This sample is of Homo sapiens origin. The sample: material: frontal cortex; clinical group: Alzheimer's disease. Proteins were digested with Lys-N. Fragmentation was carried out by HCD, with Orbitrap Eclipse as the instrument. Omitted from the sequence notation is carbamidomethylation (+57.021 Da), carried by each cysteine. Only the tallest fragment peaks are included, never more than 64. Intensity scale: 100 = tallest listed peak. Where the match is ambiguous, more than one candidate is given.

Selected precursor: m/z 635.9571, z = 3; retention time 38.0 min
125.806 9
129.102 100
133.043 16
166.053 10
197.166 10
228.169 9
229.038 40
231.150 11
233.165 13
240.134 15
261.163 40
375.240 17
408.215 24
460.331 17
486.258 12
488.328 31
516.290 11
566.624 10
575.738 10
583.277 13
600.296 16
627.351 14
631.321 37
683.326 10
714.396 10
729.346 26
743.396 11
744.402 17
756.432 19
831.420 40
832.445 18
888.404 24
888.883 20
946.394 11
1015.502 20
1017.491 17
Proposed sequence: KEEVNECGESIDRNNL
Reliability: confident, 99%
PTMs: only the fixed ones | Chemical formula: C75H124N24O32S | Monoisotopic mass: 1904.8534 Da | Share of listed intensity explained: 32% | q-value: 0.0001
Matched peaks: 831.420 (y7); 631.321 (y5); 729.346 (b6); 1017.491 (y9); 744.402 (y6); 133.043 (immonium C(cam)); 600.296 (b5); 240.134 (b2-H2O); 583.277 (b5-NH3); 486.258 (b4); 516.290 (y4); 946.394 (b8)